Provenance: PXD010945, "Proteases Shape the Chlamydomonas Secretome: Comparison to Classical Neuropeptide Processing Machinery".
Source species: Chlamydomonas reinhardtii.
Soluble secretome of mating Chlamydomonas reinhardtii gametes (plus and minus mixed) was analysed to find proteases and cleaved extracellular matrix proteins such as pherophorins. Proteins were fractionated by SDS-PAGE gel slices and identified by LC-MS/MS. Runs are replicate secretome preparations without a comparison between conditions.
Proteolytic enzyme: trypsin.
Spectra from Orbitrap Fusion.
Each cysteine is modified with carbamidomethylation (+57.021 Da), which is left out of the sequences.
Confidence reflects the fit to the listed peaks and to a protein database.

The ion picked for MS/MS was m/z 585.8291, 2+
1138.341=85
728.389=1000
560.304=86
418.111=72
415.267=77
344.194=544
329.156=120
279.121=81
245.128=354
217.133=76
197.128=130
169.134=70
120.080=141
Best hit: VPFVPAAGPTSK
Conf.: very likely
Chemical formula: C55H87N13O15
Theoretical neutral mass: 1169.6445 Da
Mass error: -0.7 ppm
Intensity explained: 85%
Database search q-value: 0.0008
From protein: cysteine--tRNA ligase (CHLRE_03g169850v5, A0A2K3DWZ7)
Species: Chlamydomonas reinhardtii
Neutral mass: 1169.644 Da
Residues the ladder does not order: V1-P2, P5-A6, A7-K12
Explained peaks: {"120.080": "immonium F", "169.134": "a2", "197.128": "b2", "217.133": "int. PF-28", "245.128": "int. PF", "344.194": "b3", "560.304": "y6", "728.389": "y8"}